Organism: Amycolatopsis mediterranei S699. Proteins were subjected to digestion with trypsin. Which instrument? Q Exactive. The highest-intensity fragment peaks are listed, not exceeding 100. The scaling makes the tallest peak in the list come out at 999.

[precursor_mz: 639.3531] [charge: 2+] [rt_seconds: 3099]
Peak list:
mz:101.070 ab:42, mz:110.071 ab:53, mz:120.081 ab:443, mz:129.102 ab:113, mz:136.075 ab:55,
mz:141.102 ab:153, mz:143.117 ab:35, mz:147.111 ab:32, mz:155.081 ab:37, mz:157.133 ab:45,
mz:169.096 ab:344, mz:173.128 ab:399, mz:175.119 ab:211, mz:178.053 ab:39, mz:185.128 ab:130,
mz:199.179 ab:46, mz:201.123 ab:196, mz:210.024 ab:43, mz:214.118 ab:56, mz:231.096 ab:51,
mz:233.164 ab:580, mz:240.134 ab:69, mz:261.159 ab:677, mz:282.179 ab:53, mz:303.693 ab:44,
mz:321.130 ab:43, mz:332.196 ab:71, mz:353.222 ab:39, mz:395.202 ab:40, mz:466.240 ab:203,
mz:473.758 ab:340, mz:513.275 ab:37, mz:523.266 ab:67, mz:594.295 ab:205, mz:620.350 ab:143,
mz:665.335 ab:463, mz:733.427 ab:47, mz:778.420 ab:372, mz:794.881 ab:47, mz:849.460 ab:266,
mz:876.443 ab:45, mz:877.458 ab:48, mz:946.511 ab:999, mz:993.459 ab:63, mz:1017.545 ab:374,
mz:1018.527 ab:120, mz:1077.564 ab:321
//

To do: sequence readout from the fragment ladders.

The precursor m/z of 639.3531 at charge 2+ translates to a neutral mass of 1276.692 Da.

The y series goes from the C-terminus, and its starting value is water plus a proton (19.018):
y1 175.119: +156.101 = R
y3 395.202: +220.083 = a gap that could be G + Y
y4 523.266: +128.064 = Q
y5 594.295: +71.029 = A
y6 665.335: +71.040 = A
y7 778.420: +113.085 = L/I
y8 849.460: +71.040 = A
y9 946.511: +97.051 = P
y10 1017.545: +71.034 = A
Going from the last y ion to the whole peptide (MH+): 260.15 = a gap that could be F + L/I

b series, reading in from the N-terminus, initial value a proton (1.007):
b2 261.159: +260.152 = a gap that could be F + L/I
b3 332.196: +71.037 = A

Result: [260.152]APALAAQ[220.083]R, incomplete where a mass is shown. Read L as L or I.

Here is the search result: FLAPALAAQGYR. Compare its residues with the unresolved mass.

The gap of 260.152 is FL, calculated 260.152.
The gap of 220.083 is GY, calculated 220.085.
The whole peptide comes to 1276.693 Da, against 1276.692 measured.

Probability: 0.99
Identified fragments:
101.070: immonium Q
120.081: immonium F
136.075: immonium Y
141.102: internal-AP-CO
157.133: internal-LA-CO
169.096: internal-AP
175.119: y1
185.128: internal-LA
233.164: a2
240.134: internal-APA
261.159: b2
282.179: internal-LAP
332.196: b3
395.202: y3
473.758: y9(2+)
523.266: y4
594.295: y5
665.335: y6
778.420: y7
849.460: y8
946.511: y9
1017.545: y10